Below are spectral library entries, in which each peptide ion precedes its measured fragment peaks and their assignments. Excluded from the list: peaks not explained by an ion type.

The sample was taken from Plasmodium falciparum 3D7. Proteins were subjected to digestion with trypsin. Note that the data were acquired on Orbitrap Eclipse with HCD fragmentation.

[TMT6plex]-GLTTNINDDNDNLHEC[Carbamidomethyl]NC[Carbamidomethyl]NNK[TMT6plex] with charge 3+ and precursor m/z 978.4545
110.071 <53%> (imm H)
200.139 <4%> (internal-NI-CO)
216.098 <4%> (internal-TN)
228.134 <3%> (internal-NI)
230.077 <10%> (internal-ND)
230.170 <100%> (intact tag)
239.114 <8%> (internal-HE-CO)
249.098 <5%> (internal-HE-H2O)
251.150 <5%> (internal-LH)
259.197 <5%> (a1+)
267.109 <12%> (internal-HE)
275.081 <4%> (internal-C[Carbamidomethyl]N)
287.192 <24%> (b1+)
345.104 <5%> (internal-NDD)
372.281 <16%> (a2+)
376.276 <25%> (y1+)
380.193 <3%> (internal-LHE)
400.276 <24%> (b2+)
473.292 <3%> (y2-NH3+)
473.329 <7%> (a3+)
483.313 <4%> (b3-H2O+)
490.319 <13%> (y2+)
501.323 <27%> (b3+)
574.376 <6%> (a4+)
584.361 <7%> (b4-H2O+)
587.335 <3%> (y3-NH3+)
602.371 <20%> (b4+)
604.362 <12%> (y3+)
688.419 <12%> (a5+)
698.403 <6%> (b5-H2O+)
716.414 <58%> (b5+)
764.392 <9%> (y4+)
801.503 <11%> (a6+)
829.498 <18%> (b6+)
861.409 <4%> (y5-NH3+)
878.434 <8%> (y5+)
943.540 <9%> (b7+)
1021.440 <5%> (y6-NH3+)
1038.464 <15%> (y6+)
1058.568 <9%> (b8+)
1149.496 <3%> (y7-H2O+)
1150.481 <5%> (y7-NH3+)
1167.507 <12%> (y7+)
1173.593 <9%> (b9+)
1304.565 <6%> (y8+)
1402.663 <5%> (b11+)
1499.680 <3%> (b12-NH3+)
1516.704 <6%> (b12+)
How sure: very high, 99%

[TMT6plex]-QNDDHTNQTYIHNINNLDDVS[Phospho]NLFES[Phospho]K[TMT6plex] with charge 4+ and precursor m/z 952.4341
110.071 <60%> (imm H)
120.081 <15%> (imm F)
136.076 <14%> (imm Y)
200.139 <10%> (internal-NI-CO)
228.134 <12%> (internal-NI)
229.093 <7%> (internal-NN)
230.170 <100%> (intact tag)
252.109 <18%> (internal-HN)
358.229 <7%> (b1+)
365.193 <8%> (internal-IHN)
376.276 <59%> (y1+)
420.196 <21%> (b5++)
445.297 <39%> (y2-H3PO4+)
461.714 <12%> (b6-H2O++)
470.720 <10%> (b6++)
518.735 <8%> (b7-H2O++)
527.742 <13%> (b7++)
543.274 <11%> (y2+)
574.340 <76%> (y3-H3PO4+)
587.299 <32%> (b3+)
591.771 <20%> (b8++)
604.282 <15%> (b13+++)
633.289 <36%> (b9-H2O++)
642.294 <20%> (b9++)
702.325 <63%> (b4+)
714.821 <19%> (b10-H2O++)
715.321 <20%> (b10-H2O++ isotope)
721.408 <77%> (y4-H3PO4+)
723.827 <16%> (b10++)
780.368 <18%> (b11++)
819.385 <10%> (y4+)
834.492 <13%> (y5-H3PO4+)
839.385 <16%> (b5+)
848.898 <8%> (b12++)
849.399 <10%> (b12++ isotope)
905.919 <16%> (b13++)
940.432 <7%> (b6+)
1054.475 <8%> (b7+)
1182.538 <7%> (b8+)
1239.564 <6%> (b19-NH3++)
1446.647 <8%> (b10+)
1559.725 <10%> (b11+)
How sure: very high, 99%

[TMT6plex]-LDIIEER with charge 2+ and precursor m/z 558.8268
112.087 <5%> (imm R-NH3)
157.108 <2%> (y1-H2O+)
158.092 <15%> (y1-NH3+)
175.119 <62%> (y1+)
201.123 <6%> (internal-DI-CO)
229.118 <6%> (internal-DI)
230.170 <54%> (intact tag)
231.097 <2%> (internal-EE-CO)
241.082 <3%> (internal-EE-H2O)
243.134 <3%> (internal-IE)
259.092 <3%> (internal-EE)
286.151 <5%> (y2-H2O+)
287.135 <10%> (y2-NH3+)
304.161 <72%> (y2+)
315.259 <11%> (a1+)
342.202 <5%> (internal-DII)
343.254 <14%> (b1+)
416.177 <4%> (y3-NH3+)
433.204 <5%> (y3+)
458.281 <100%> (b2+)
529.261 <3%> (y4-NH3+)
543.370 <9%> (a3+)
546.288 <6%> (y4+)
571.365 <65%> (b3+)
656.454 <6%> (a4+)
659.372 <44%> (y5+)
684.449 <34%> (b4+)
757.372 <3%> (y6-NH3+)
774.398 <18%> (y6+)
785.496 <9%> (a5+)
813.491 <31%> (b5+)
914.538 <3%> (a6+)
942.532 <6%> (b6+)
How sure: very high, 99%

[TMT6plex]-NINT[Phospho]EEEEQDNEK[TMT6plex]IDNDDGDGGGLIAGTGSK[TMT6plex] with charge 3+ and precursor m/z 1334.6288
216.098 <2%> (internal-GTG)
230.170 <100%> (intact tag)
316.218 <12%> (a1+)
344.213 <43%> (b1+)
376.276 <17%> (y1+)
429.302 <9%> (a2+)
457.297 <13%> (b2+)
463.308 <7%> (y2+)
520.329 <10%> (y3+)
571.340 <10%> (b3+)
586.378 <2%> (internal-K[TMT6plex]ID)
621.377 <6%> (y4+)
654.377 <8%> (b4-H3PO4+)
660.386 <1%> (y5-H2O+)
678.398 <12%> (y5+)
731.423 <2%> (y6-H2O+)
749.435 <11%> (y6+)
783.419 <3%> (b5-H3PO4+)
862.516 <5%> (y7+)
912.460 <2%> (b6-H3PO4+)
1146.666 <4%> (y11+)
1318.718 <2%> (y13+)
How sure: very high, 99%

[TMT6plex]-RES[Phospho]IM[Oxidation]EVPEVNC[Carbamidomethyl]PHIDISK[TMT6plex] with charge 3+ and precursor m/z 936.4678
110.071 <26%> (imm H)
133.043 <5%> (imm C(cam))
199.108 <7%> (internal-PE-CO)
207.124 <14%> (internal-PH-CO)
223.155 <7%> (y2-H2O++)
227.103 <17%> (internal-PE)
230.170 <100%> (intact tag)
235.119 <31%> (internal-PH)
251.150 <5%> (internal-HI)
292.671 <5%> (b3-H3PO4++)
326.171 <8%> (internal-EVP)
349.213 <4%> (b4-H3PO4++)
366.177 <5%> (internal-HID)
376.276 <38%> (y1+)
386.272 <10%> (b1+)
440.215 <6%> (internal-PEVN)
463.230 <7%> (internal-PHID)
463.308 <30%> (y2+)
471.285 <5%> (y6++)
487.319 <3%> (a2+)
498.287 <4%> (b2-NH3+)
515.314 <5%> (b2+)
576.392 <29%> (y3+)
584.335 <12%> (b3-H3PO4+)
691.419 <42%> (y4+)
697.419 <5%> (b4-H3PO4+)
804.503 <27%> (y5+)
941.560 <10%> (y6+)
1038.613 <14%> (y7+)
How sure: very high, 99%